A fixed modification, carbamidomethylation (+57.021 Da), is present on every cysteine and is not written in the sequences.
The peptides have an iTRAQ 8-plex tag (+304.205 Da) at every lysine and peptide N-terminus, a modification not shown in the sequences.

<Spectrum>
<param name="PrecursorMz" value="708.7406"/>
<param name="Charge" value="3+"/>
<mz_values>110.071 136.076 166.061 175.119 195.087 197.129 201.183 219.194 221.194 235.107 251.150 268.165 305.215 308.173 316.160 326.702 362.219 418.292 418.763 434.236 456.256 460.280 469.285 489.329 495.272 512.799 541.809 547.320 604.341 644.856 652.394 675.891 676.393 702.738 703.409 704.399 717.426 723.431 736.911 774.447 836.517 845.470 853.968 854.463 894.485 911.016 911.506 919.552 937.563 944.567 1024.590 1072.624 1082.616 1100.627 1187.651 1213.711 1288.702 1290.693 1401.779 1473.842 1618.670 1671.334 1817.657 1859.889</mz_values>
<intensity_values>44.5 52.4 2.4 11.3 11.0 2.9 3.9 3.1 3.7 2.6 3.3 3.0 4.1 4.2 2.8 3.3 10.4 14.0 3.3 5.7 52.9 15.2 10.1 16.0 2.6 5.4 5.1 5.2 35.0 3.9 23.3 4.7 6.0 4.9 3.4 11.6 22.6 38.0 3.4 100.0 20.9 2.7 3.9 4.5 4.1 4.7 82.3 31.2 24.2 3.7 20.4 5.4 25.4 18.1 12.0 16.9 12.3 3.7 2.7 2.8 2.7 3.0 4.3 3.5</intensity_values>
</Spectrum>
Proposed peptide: IAYALTYIHGIGLTSAR (prob. 99%)
Mods: only the fixed ones; Chemical formula: C91[13C]7H158N25[15N]O26; Calculated monoisotopic mass: 2123.2046 Da; Precursor mass error: -2.2 ppm; Bond coverage: 14 of 16; Neutral mass: 2123.200 Da
Assigned peaks: 110.071 (imm H) | 136.076 (imm Y) | 175.119 (y1) | 195.087 (HG internal) | 235.107 (AY internal) | 251.150 (IH internal) | 305.215 (whole tag) | 308.173 (IHG internal) | 316.160 (y3-NH3) | 418.292 (b1) | 434.236 (y4) | 456.256 (y9²⁺) | 489.329 (b2) | 512.799 (y10²⁺) | 547.320 (y5) | 604.341 (y6) | 644.856 (y12²⁺) | 652.394 (b3) | 675.891 (b9²⁺) | 676.393 (b9²⁺ M+1) | 702.738 (prec-H2O³⁺) | 704.399 (b10²⁺) | 717.426 (y7) | 723.431 (b4) | 736.911 (y14²⁺) | 774.447 (y8) | 836.517 (b5) | 853.968 (y16²⁺) | 854.463 (y16²⁺ M+1) | 894.485 (y9-NH3) | 911.506 (y9) | 919.552 (b6-H2O) | 937.563 (b6) | 1024.590 (y10) | 1072.624 (a7) | 1082.616 (b7-H2O) | 1100.627 (b7) | 1187.651 (y11) | 1213.711 (b8) | 1288.702 (y12) | 1401.779 (y13)

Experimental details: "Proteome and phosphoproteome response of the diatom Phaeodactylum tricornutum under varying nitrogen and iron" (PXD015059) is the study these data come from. Biological source: Phaeodactylum tricornutum. The data come from LTQ Orbitrap Velos.